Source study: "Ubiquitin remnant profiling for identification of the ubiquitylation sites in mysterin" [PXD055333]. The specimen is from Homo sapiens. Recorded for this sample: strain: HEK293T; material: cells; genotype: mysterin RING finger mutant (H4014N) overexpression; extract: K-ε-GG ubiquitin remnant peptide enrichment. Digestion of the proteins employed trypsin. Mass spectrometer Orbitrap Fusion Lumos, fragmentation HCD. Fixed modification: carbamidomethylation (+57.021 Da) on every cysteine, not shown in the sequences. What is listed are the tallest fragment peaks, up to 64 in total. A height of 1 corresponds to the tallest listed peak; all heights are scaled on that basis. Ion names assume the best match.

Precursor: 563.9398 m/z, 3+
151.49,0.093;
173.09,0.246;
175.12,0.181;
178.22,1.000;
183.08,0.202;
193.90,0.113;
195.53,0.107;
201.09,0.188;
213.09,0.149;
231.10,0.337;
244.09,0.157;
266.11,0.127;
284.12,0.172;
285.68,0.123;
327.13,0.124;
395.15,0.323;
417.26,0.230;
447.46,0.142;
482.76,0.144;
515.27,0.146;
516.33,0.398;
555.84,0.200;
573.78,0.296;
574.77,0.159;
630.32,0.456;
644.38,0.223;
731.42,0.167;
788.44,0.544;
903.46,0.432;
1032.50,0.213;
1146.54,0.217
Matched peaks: 175.12 = y1 +R; 417.26 = y2 +K(gg); 516.33 = y3 +V; 644.38 = y4 +Q; 731.42 = y5 +S; 788.44 = y6 +G; 903.46 = y7 +D; 1032.50 = y8 +E; 1146.54 = y9 +N; 573.78 = y9^2; 630.32 = y10^2 +L; 201.09 = b2 +EA; 183.08 = b2-18; 284.12 = b3-18; 173.09 = a2; 213.09 = int TE-18; 231.10 = int TE; 244.09 = int NE
Assignment: EATELNEDGSQVK(gg)R
Match probability: 99%
Elemental formula: C67H112N22O29
Calculated monoisotopic mass: 1688.7966 Da
Error: +0.6 ppm
Intensity explained: 63%
From protein: RCC1 domain-containing protein 1 (RCCD1, A6NED2)
Location: 259-272
Taxon: Homo sapiens
Order not fixed by the main ion series: E1-A2, T3-E4